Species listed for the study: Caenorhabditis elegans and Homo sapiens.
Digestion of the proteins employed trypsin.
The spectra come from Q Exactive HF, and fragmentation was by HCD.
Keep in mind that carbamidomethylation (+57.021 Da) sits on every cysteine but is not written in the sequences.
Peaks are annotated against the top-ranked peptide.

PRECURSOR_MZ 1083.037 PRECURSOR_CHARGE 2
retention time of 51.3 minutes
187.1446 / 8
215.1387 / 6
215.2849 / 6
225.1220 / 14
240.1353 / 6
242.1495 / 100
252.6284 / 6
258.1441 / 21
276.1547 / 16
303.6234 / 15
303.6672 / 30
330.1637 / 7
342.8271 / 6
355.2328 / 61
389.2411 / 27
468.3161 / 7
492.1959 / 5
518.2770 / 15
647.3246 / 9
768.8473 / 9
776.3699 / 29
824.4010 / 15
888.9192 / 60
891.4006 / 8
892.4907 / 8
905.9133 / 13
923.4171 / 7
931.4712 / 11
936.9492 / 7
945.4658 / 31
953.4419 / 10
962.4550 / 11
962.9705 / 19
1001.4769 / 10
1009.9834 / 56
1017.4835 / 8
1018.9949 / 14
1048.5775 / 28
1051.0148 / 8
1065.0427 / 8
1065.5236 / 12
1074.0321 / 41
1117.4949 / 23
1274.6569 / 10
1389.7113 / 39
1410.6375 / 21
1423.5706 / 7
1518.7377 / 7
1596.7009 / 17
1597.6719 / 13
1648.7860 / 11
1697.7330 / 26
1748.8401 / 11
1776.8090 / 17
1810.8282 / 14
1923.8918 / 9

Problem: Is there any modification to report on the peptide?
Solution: The answer is no.

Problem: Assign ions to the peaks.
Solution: 276.1547 -> y2; 389.2411 -> y3; 518.2770 -> y4; 647.3246 -> y5; 776.3699 -> y6; 891.4006 -> y7; 1117.4949 -> y9; 1410.6375 -> y11; 1596.7009 -> y13; 1697.7330 -> y14; 1810.8282 -> y15; 905.9133 -> y15^2; 1923.8918 -> y16; 962.4550 -> y16^2; 242.1495 -> b2; 355.2328 -> b3; 468.3161 -> b4; 892.4907 -> b8; 1048.5775 -> b9; 1389.7113 -> b12; 1518.7377 -> b13; 824.4010 -> b14^2; 1776.8090 -> b15; 888.9192 -> b15^2; 945.4658 -> b16^2; 1009.9834 -> b17^2; 258.1441 -> y2-18; 1017.4835 -> y17-18^2; 225.1220 -> b2-17; 936.9492 -> b16-17^2; 1001.4769 -> b17-17^2; 1748.8401 -> a15; 1074.0321 -> p-18^2; 187.1446 -> internal-LT-28; 215.1387 -> internal-LT

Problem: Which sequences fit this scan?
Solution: LQLLTGEHRPEDEEELEK (99%)

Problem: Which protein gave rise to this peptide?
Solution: Metaxin-1 (MTX1, Q13505, Homo sapiens), residues 300 to 317.